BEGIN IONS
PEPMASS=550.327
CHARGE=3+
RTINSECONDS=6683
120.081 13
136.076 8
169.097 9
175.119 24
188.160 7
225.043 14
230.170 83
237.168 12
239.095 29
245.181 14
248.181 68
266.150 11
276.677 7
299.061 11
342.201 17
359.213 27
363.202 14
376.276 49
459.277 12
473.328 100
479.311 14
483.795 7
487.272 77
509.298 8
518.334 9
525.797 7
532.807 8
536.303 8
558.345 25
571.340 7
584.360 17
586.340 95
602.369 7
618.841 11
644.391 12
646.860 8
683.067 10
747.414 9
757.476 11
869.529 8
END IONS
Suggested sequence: (+229.16)-EQVPPPAVEPK(+229.16)
Est. probability: 0.99
Alternatives: none
Monoisotopic mass: 1647.9602 Da; Share of listed intensity explained: 62%; Cleavages seen: 8 of 10; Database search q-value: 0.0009; Source protein: Transmembrane protein 214 (TMEM214, Q6NUQ4); Organism: Homo sapiens; Precursor neutral mass: 1647.959 Da
Peaks accounted for: {"376.276": "y1", "473.328": "y2", "237.168": "y2 2+", "602.369": "y3", "869.529": "y6", "483.795": "y7 2+", "359.213": "b1", "487.272": "b2", "586.340": "b3", "584.360": "y3-H2O", "459.277": "a2", "558.345": "a3", "169.097": "PA internal", "266.150": "PPA internal", "363.202": "PPPA internal", "230.170": "cleaved tag"}

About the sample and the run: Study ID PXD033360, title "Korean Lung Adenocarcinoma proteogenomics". Organism: Homo sapiens. The sample: material: lung tissue; clinical group: never-smoker lung adenocarcinoma without EGFR or ALK alteration; extract: tryptic peptides, high-pH reversed-phase fraction, global proteome; fraction: 2. Protein digestion was performed with trypsin. Spectra were acquired by HCD fragmentation; the instrument was Q Exactive.